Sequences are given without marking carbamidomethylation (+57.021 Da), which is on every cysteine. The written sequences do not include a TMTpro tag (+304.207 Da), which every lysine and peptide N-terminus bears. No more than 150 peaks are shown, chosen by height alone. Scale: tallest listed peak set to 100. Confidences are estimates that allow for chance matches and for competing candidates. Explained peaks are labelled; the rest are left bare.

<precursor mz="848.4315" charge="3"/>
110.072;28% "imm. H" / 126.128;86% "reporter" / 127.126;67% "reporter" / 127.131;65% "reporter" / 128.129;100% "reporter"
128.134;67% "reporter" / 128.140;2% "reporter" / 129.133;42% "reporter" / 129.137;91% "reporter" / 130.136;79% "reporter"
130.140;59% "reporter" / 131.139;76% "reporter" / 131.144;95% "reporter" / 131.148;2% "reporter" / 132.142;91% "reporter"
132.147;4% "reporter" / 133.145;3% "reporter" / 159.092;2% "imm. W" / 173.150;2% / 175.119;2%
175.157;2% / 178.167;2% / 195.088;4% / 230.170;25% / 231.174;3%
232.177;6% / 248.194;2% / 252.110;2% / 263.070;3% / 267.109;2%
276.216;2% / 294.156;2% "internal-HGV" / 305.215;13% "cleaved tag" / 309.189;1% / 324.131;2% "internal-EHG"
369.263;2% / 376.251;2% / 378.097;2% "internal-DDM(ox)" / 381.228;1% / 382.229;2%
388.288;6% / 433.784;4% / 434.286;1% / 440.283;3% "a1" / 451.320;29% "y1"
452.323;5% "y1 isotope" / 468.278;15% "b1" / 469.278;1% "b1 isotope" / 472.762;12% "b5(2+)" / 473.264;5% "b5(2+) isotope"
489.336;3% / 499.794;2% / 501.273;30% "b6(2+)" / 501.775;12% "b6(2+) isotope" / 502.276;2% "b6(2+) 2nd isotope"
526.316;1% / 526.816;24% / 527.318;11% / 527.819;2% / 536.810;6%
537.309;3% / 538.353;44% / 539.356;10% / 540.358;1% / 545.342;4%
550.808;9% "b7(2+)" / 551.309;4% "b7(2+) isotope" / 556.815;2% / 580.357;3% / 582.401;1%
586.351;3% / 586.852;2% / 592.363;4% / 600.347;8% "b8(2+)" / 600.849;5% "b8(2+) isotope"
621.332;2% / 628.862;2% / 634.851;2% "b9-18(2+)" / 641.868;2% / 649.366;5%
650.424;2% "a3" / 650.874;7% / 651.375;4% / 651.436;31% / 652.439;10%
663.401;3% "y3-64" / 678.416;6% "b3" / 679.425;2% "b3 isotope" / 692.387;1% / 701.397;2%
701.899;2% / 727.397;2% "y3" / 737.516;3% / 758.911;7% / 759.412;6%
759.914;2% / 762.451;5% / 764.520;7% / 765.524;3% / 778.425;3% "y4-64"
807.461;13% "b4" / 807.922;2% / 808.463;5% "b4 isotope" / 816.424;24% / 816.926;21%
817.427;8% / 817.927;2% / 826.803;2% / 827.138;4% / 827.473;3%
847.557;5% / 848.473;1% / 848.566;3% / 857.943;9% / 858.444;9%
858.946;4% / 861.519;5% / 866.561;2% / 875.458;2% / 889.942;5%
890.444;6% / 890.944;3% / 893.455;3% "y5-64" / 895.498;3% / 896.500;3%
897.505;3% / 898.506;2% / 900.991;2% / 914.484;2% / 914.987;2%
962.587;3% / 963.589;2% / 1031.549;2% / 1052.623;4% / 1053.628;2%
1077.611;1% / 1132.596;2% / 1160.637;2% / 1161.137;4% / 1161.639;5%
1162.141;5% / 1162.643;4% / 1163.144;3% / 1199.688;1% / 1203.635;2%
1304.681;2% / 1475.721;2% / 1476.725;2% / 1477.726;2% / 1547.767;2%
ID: YPIEHGVVSNWDDM(ox)EK
Confidence: 99%
Elemental formula: C101[13C]14H173N23[15N]4O35S | Calculated monoisotopic mass: 2542.2659 Da | Share of listed intensity explained: 70% | Backbone bonds with an ion: 9 of 15 | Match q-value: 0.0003 | Precursor neutral mass: 2542.273 Da | Order not shown by the fragments: P2-I3, S9-D13, M14-E15
Looks chimeric with: KEADFTTDDM(ox)ILSK [z=3] - y2 538.353, y3 651.436, y4 764.520, b2 866.561, b4 1052.623, b5 1199.688

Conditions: The specimen is from Arabidopsis thaliana. Sample details: material: seedlings; medium: MS solid medium. Proteolysis was carried out with trypsin. Setup: Q Exactive HF, HCD.